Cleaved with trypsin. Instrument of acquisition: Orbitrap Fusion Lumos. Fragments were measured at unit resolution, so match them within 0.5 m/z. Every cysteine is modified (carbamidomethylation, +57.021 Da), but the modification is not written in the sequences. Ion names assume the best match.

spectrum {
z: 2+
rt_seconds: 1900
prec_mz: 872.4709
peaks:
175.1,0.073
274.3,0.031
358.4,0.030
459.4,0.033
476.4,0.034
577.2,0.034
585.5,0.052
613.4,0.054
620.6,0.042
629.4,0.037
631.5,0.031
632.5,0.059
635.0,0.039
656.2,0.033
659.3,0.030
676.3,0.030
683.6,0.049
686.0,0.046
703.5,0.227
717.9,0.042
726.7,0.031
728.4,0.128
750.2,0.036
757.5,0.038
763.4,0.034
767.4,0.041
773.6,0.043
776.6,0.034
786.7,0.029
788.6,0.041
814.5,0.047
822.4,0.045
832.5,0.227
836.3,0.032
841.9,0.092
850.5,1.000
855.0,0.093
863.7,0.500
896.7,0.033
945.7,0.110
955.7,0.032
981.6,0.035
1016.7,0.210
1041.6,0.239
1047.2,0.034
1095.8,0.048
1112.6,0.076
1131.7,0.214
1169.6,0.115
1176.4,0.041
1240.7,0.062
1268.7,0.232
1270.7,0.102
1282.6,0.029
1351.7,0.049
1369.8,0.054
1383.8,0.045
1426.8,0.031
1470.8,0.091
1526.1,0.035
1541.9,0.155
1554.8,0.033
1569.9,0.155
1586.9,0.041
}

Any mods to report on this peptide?
No reportable modification.

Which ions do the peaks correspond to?
p-H2O++ (863.7); b10 (1041.6); b13 (1268.7); y7 (703.5); y8 (832.5); y11 (1131.7); y10 (1016.7); a16 (1541.9); b16 (1569.9); b7 (728.4); b12 (1169.6); y9 (945.7); y12-NH3 (1270.7); b15 (1470.8); b11 (1112.6); y1 (175.1); a13 (1240.7); y6 (632.5); b14 (1369.8); b6 (613.4); a6 (585.5); b14-H2O (1351.7); b11-NH3 (1095.8); y8-H2O (814.5); y13-NH3 (1383.8); y4 (476.4); y4-NH3 (459.4); y15-NH3 (1554.8); y2 (274.3); y3-NH3 (358.4); y15++ (786.7)

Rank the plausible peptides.
TAGNLRDALEAGVTTVR (prob. 0.99)